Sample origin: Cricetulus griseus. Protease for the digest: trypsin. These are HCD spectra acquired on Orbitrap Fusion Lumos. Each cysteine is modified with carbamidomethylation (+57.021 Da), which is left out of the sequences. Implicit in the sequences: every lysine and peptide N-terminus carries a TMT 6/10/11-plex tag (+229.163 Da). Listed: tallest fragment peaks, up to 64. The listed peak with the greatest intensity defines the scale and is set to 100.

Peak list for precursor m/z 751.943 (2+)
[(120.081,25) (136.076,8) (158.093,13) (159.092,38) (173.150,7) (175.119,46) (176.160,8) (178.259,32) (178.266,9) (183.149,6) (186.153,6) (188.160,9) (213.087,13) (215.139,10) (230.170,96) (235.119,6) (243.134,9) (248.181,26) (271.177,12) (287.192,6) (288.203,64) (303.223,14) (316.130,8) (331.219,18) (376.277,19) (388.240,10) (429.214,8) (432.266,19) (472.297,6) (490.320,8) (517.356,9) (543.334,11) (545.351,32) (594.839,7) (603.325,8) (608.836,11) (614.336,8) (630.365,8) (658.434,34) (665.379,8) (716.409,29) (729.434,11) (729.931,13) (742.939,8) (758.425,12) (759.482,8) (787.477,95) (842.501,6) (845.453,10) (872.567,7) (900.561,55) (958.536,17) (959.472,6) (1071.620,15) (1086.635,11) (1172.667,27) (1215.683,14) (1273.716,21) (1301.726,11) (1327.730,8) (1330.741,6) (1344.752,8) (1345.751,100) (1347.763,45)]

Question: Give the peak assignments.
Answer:
cleaved tag	230.170
b5	787.477
y2	288.203
b6	900.561
y1	175.119
imm. W	159.092
b4	658.434
b3	545.351
y5	716.409
y9	1172.667
b2	432.266
b1	331.219
y7	958.536
y8	1071.620
b8	1215.683
a1	303.223
y1-NH3	158.093
y2-NH3	271.177
b7	1086.635
y6	845.453
internal TL	215.139
internal LE	243.134
a3	517.356
internal ELW	429.214
y4	603.325
precursor-H2O++	742.939
a5	759.482
internal WE	316.130
a6	872.567

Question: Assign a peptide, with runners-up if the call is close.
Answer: {"TTLLELWELR": 0.99}

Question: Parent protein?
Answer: Spectrin alpha chain, non-erythrocytic 1 (Sptan1, A0A8C2QFY8), residues 450 to 459; the same sequence is also encoded elsewhere (other genes: 1).

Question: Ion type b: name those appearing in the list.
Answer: b1, b2, b3, b4, b5, b6, b7 and b8.

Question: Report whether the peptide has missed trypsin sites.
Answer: Count: 0.